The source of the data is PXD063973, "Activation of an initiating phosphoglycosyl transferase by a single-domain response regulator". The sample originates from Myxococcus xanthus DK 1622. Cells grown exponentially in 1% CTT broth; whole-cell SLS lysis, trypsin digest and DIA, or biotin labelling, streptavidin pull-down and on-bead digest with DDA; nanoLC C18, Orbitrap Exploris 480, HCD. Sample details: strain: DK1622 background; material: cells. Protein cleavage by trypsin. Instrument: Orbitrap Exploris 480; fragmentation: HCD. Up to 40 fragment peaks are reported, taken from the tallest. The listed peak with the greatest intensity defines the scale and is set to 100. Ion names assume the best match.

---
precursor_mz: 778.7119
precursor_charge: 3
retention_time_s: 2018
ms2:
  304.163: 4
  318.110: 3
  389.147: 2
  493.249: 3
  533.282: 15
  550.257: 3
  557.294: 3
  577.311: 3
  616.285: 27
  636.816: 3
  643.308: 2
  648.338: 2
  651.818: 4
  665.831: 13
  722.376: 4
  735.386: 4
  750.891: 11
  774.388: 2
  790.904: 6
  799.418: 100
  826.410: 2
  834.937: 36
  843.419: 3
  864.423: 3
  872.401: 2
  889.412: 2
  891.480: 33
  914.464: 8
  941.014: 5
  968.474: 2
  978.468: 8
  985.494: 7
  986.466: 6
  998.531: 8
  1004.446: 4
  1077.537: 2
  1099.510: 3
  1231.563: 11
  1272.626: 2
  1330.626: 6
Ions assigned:
y5+: 577.311
y7+: 735.386
y8+: 864.423
y9-CH4SO+: 914.464
y9+: 978.468
y10+: 1077.537
Interpretation: GTPGMTGADLENLVNESALM[Oxidation]AAR
ID confidence: probable
PTMs: oxidation on M20; Chemical formula: C95H160N28O36S2; Mass error: +6.3 ppm; Share of listed intensity explained: 8%; Cleavages seen: 5 of 22; From protein: ATP-dependent zinc metalloprotease FtsH (ftsH, Q1D491); Species: Myxococcus xanthus; Measured neutral mass: 2333.114 Da; Residues the ladder does not order: G1-L13, S17-A18, L19-R23
Apparently also in the isolation window: LNDDGKTVAAMDVLAPGIGEIIGGSQREER, charge 4, m/z 778.65; its peaks: y2+ 304.163, b6+ 643.308, b8+ 843.419, b10+ 985.494, b12+ 1231.563, b13+ 1330.626